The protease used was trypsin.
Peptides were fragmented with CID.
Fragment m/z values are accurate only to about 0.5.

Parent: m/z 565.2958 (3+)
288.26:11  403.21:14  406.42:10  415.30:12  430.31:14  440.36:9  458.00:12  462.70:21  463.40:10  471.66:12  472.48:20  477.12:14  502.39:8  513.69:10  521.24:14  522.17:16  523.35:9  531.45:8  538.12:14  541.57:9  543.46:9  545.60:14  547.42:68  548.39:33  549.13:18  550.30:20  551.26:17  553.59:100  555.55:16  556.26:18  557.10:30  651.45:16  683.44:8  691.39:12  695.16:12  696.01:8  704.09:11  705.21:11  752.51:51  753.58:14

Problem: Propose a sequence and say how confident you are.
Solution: QDKVGAETITTFDLR
Posterior probability: 0.99

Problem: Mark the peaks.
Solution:
288.26 → y2
403.21 → y3
415.30 → b8++
550.30 → y4
651.45 → y5
704.09 → b13++
752.51 → y6
753.58 → y6 isotope

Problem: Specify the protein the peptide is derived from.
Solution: S-ribosylhomocysteine lyase (luxS, A0A1M5ZPD1, Butyrivibrio fibrisolvens), residues 23 to 37.